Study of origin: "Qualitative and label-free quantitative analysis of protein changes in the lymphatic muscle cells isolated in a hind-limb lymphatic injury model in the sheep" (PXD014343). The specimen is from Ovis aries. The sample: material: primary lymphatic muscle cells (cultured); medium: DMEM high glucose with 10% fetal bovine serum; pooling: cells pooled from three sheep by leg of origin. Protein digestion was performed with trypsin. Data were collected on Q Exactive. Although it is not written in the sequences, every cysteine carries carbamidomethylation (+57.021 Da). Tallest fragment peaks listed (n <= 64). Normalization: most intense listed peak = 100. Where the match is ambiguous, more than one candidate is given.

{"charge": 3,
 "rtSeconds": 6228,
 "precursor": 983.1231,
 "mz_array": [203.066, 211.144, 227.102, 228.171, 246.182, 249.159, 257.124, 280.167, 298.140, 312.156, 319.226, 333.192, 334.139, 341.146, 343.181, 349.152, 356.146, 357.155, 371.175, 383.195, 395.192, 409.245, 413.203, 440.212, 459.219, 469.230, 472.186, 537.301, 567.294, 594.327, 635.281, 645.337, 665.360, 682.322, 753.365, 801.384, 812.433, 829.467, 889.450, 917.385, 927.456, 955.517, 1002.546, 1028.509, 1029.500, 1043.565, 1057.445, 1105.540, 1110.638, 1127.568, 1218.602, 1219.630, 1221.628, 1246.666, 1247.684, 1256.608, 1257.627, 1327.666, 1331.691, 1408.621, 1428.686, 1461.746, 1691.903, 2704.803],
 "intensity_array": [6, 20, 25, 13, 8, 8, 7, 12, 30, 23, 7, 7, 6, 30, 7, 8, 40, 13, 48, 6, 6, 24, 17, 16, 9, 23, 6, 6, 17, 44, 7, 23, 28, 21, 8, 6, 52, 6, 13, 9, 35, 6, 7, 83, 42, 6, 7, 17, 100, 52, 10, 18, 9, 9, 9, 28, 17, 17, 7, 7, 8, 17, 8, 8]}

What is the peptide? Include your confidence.
DSLPICPVDASGCFTAEVTDFAGQYVK
How sure: 99%

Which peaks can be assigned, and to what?
y2+ 246.18; y3+ 409.25; y4+ 537.30; y5+ 594.33; y6+ 665.36; y7+ 812.43; y8+ 927.46; y9+ 1028.51; y10+ 1127.57; y11+ 1256.61; y12+ 1327.67; y13+ 1428.69; b2+ 203.07; b4+ 413.20; y2-H2O+ 228.17; b3-H2O+ 298.14; b4-H2O+ 395.19; int. AGQ 257.12; int. PVD 312.16; int. DFA 334.14; int. GQY 349.15; int. PIC 371.18; int. PVDA 383.20; int. CPVD 472.19; int. PICPV 567.29; int. PICPVD 682.32

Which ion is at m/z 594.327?
The peak at m/z 594.327 is the ion y5+, which here means the last 5 residues (GQYVK), charge 1+.

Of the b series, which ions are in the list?
b2 and b4.

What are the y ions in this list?
y2, y3, y4, y5, y6, y7, y8, y9, y10, y11, y12 and y13.